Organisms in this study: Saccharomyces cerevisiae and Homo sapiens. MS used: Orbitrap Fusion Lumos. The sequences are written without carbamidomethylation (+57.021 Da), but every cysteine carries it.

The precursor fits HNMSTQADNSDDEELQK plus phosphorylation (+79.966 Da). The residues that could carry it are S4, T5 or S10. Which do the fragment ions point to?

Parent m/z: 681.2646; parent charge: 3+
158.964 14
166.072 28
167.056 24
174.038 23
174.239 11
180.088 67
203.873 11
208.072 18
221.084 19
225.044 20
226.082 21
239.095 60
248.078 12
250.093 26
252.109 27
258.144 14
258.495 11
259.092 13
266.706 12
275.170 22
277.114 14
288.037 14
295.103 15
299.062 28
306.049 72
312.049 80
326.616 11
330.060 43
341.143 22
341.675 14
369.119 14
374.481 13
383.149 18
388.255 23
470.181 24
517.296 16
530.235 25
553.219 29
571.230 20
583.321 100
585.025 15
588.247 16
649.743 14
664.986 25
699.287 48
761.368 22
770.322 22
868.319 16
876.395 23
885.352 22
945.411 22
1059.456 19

The fragment evidence, b6 at 699.287, b7 at 770.322 and b8 at 885.352, agrees with S10 but not with T5. S10, not S4, is consistent with b4 at 470.181, b6 at 699.287 and b7 at 770.322. The residue carrying it is S10: HNMSTQADNS[Phospho]DDEELQK.

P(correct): 99%
Fragment annotation:
* 275.170 = y2
* 388.255 = y3
* 517.296 = y4
* 761.368 = y6
* 876.395 = y7
* 252.109 = b2
* 383.149 = b3
* 470.181 = b4
* 571.230 = b5
* 699.287 = b6
* 770.322 = b7
* 885.352 = b8
* 258.144 = y2-17
* 945.411 = y8-98
* 1059.456 = y9-98
* 530.235 = y9-98^2
* 553.219 = b5-18
* 277.114 = b5-18^2
* 341.143 = b6-18^2
* 868.319 = b8-17
* 649.743 = b12-98^2